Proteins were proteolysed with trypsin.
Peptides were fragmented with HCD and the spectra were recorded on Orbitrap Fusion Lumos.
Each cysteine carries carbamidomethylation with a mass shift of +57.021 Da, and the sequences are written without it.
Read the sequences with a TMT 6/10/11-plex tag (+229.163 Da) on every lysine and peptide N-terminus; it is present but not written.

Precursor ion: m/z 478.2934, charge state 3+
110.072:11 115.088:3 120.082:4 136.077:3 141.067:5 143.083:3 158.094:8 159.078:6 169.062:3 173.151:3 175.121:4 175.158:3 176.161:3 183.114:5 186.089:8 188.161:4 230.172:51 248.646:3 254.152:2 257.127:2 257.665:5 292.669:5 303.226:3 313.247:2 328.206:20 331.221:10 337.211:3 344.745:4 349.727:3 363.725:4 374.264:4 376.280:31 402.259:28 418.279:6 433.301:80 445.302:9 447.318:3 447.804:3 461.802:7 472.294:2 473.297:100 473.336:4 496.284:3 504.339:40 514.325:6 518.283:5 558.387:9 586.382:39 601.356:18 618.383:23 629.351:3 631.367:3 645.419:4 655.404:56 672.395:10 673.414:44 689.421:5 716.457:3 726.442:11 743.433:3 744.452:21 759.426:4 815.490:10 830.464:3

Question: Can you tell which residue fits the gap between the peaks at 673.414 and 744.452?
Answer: Gap 71.038: alanine (A), residue mass 71.037.

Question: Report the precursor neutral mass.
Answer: Taking the proton mass 1.00728 off the m/z and then multiplying by 3 gives 1431.858 Da.

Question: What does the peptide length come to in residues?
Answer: The peptide is 11 residues long.

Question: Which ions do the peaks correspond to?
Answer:
ion	m/z
y1	376.28
y2	433.30
y3	504.34
y4	618.38
y5	689.42
b1	331.22
b2	402.26
b3	473.30
b4	586.38
b5	673.41
b6	744.45
b7	815.49
y4-NH3	601.36
y5-NH3	672.40
y6-NH3	743.43
y7-NH3	830.46
b5-H2O	655.40
b6-H2O	726.44
a1	303.23
a2	374.26
a3	445.30
a4	558.39
a5	645.42
a6	716.46
parent-H2O+++	472.29
internal AA-CO	115.09
internal SA-H2O	141.07
internal AA	143.08
internal AN-CO	158.09
internal SA	159.08
internal AN	186.09
internal AAN	257.13
cleaved tag	230.17

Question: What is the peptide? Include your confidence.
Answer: TAAISAANAGK, very strong